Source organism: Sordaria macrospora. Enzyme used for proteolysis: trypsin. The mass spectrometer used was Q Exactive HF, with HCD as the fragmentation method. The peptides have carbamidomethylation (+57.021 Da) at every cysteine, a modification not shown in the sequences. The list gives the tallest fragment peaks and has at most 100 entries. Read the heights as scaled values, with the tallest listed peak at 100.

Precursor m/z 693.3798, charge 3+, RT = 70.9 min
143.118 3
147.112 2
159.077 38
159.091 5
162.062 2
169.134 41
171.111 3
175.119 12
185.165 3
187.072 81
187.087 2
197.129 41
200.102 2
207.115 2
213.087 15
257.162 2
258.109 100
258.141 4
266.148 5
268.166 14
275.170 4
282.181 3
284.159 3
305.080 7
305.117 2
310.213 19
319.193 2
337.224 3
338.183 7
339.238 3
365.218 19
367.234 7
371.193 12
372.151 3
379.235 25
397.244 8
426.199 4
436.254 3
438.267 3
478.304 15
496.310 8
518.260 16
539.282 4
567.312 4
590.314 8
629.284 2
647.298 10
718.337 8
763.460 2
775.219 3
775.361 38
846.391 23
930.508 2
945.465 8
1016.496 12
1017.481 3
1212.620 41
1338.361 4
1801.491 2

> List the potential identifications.
DAALPVISVPVAVAGAEGGEQK [99%]

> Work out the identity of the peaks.
int VA-CO 143.12, y1 147.11, a2 159.08, int PV-CO 169.13, int VA 171.11, b2 187.07, int PV 197.13, int AGA 200.10, y2-H2O 257.16, b3 258.11, y2-NH3 258.14, int SVP-H2O 266.15, int PVA 268.17, y2 275.17, int ALP 282.18, int SVP 284.16, int LPV 310.21, int VPVA 367.23, b4 371.19, int GGEQ 372.15, int PVIS 397.24, int PVISV 496.31, y5 518.26, b6 567.31, y6-H2O 629.28, y6 647.30, y7 718.34, y8 775.36, y9 846.39, y10 945.47, y11 1016.50, y13 1212.62